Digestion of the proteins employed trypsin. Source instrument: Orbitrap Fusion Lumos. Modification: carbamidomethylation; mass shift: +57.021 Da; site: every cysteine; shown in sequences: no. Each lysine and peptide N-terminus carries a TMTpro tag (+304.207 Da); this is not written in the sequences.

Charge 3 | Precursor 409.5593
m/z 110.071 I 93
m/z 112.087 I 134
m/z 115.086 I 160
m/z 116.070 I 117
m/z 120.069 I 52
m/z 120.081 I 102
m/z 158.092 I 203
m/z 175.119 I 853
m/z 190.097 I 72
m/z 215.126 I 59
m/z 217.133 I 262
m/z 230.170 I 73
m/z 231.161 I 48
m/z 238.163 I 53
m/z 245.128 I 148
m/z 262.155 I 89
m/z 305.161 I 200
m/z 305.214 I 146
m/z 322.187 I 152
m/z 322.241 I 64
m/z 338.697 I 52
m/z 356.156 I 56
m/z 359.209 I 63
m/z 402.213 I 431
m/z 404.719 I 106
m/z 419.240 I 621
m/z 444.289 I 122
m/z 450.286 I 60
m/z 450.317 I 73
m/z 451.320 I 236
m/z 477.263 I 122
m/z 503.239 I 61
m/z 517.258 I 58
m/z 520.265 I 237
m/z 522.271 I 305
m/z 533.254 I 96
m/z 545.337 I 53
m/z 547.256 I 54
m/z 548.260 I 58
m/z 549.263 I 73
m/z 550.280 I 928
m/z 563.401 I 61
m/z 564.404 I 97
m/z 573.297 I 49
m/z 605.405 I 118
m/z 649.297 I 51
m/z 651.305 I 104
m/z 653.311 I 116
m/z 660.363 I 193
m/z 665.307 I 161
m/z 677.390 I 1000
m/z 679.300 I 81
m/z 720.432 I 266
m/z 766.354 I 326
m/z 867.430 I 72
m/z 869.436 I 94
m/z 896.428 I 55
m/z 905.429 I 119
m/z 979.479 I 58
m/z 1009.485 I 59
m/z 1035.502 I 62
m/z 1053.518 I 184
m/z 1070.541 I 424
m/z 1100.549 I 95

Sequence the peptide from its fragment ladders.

In neutral form, the 3+ precursor at m/z 409.5593 has a mass of 1225.656 Da.

The y ladder begins at 19.018 (water plus a proton) and is read from the C-terminus:
y1 175.119: +156.101 = R
y2 322.187: +147.068 = F
y3 419.240: +97.053 = P
y4 550.280: +131.040 = M
y5 665.307: +115.027 = D
y6 766.354: +101.047 = T
Subtracting the last y ion from MH+: 460.31 = R with the terminal +304.21

Peptide: RTDMPFR | calculated mass: 1225.656 Da.

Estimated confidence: 99%
What each peak is:
112.09 → immonium R-NH3
120.08 → immonium F
158.09 → y1-NH3
175.12 → y1
217.13 → int. PF-CO
231.16 → b1²⁺
245.13 → int. PF
305.16 → y2-NH3
305.21 → intact tag
322.19 → y2
402.21 → y3-NH3
404.72 → b4²⁺
419.24 → y3
533.25 → y4-NH3
545.34 → b2-NH3
550.28 → y4
660.36 → b3-NH3
665.31 → y5
677.39 → b3
766.35 → y6